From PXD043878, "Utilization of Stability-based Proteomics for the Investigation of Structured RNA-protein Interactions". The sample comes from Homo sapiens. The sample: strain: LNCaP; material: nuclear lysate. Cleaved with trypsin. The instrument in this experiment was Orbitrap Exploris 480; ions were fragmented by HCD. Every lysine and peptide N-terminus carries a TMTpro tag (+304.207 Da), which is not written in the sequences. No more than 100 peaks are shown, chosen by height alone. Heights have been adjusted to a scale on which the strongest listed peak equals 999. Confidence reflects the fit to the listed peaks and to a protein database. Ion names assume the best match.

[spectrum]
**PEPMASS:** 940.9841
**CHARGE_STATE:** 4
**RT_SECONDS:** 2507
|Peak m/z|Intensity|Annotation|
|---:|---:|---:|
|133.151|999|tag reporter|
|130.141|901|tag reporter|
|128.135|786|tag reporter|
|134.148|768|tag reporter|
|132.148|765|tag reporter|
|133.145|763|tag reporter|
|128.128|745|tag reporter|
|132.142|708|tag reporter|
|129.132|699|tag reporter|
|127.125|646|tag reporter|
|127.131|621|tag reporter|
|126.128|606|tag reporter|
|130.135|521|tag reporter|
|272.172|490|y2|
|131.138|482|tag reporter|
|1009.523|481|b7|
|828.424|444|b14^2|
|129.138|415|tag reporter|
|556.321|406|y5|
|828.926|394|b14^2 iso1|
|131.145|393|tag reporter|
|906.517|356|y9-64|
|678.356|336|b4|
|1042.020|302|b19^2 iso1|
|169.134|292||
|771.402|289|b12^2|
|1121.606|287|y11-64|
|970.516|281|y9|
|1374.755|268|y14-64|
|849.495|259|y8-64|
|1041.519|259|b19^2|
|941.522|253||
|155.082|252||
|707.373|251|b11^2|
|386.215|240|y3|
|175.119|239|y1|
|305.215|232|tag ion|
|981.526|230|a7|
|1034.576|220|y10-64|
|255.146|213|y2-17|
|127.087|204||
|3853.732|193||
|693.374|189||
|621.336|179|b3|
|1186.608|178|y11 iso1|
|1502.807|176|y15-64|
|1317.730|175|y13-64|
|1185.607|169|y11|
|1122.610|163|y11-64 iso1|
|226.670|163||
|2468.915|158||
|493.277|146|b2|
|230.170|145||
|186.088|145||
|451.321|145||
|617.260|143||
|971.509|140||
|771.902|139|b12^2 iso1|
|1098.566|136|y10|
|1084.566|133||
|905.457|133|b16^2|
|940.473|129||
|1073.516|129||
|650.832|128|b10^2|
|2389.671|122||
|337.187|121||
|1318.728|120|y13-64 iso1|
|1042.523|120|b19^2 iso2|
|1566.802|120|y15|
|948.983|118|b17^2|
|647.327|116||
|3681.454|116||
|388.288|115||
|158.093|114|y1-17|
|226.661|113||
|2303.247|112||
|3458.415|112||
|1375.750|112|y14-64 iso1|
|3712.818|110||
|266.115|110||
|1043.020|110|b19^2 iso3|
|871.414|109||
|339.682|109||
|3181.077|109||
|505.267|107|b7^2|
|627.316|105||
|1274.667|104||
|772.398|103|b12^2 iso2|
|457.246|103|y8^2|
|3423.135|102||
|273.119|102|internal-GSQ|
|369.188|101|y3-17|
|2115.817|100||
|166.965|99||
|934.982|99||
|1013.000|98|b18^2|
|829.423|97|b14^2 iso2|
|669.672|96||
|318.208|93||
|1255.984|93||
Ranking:
  GMQGPPHPHGIQGGPGSQGIQGPVSQGPLM[Oxidation]GLNPR: 0.99
Monoisotopic mass: 3759.9011 Da
Share of listed intensity explained: 80%
Precursor neutral mass: 3759.907 Da
Order not fixed by the main ion series: G1-M2, P5-H7, P8-G10, P15-G16, Q21-V24, P28-M30, G31-L32